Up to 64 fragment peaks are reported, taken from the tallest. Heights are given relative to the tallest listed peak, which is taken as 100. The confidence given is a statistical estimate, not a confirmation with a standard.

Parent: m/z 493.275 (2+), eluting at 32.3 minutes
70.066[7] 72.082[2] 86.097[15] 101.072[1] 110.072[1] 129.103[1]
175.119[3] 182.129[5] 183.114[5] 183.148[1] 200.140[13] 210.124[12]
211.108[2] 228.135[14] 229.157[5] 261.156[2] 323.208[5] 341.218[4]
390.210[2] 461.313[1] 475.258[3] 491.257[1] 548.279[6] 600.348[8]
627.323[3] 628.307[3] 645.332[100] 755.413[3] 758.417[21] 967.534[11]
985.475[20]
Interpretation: QVIPGSQTR
Estimated probability: 99%
Modified residues: none; Chemical formula: C41H72N14O14; Share of listed intensity explained: 76%; Backbone bonds with an ion: 5 of 8; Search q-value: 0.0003; Protein match: Metal transporter CNNM3 (CNNM3, Q8NE01); Stretches of unproven order: Q1-V2, S6-T8
Fragment assignments:
- 175.12: y(1)
- 491.26: y(4)
- 548.28: y(5)
- 645.33: y(6)
- 758.42: y(7)
- 228.14: b(2)
- 341.22: b(3)
- 627.32: y(6)-18
- 628.31: y(6)-17
- 210.12: b(2)-18
- 211.11: b(2)-17
- 323.21: b(3)-18
- 101.07: a(1)
- 200.14: a(2)
- 70.07: immonium P
- 72.08: immonium V
- 86.10: immonium L/I

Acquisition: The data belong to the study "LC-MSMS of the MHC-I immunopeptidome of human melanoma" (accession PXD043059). The biological source of the sample is Homo sapiens. Recorded for this sample: extract: MHC class I immunoprecipitated peptides. The experiment did not involve protease digestion of the sample. Note that the instrument was orbitrap.